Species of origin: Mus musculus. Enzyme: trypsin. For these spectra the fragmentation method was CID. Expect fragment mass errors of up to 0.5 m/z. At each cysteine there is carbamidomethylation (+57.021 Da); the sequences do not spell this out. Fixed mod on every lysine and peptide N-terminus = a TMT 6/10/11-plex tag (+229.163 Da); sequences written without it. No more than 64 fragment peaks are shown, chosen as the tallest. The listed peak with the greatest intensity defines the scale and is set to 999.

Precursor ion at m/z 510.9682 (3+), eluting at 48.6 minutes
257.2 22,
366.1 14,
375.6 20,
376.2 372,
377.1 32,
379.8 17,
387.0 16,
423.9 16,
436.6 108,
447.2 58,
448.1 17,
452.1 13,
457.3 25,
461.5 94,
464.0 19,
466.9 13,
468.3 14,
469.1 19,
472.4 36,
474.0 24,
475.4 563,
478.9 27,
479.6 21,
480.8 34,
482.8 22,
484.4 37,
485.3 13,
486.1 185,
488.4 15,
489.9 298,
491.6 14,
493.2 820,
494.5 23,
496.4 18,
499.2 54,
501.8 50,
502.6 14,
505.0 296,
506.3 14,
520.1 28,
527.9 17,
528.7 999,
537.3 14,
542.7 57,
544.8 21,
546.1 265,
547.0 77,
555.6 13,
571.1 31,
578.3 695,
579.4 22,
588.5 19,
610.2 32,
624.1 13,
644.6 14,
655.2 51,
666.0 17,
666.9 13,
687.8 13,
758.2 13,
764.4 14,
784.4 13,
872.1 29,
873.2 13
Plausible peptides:
1. GSVSTPNSPVK	favoured
Explained peaks: y1 at 376.2, y2 at 475.4, y7++ at 486.1, b7++ at 436.6, b9++ at 528.7, b10++ at 578.3, y2-H2O at 457.3, prec-H2O+++ at 505.0, y1 13C at 377.1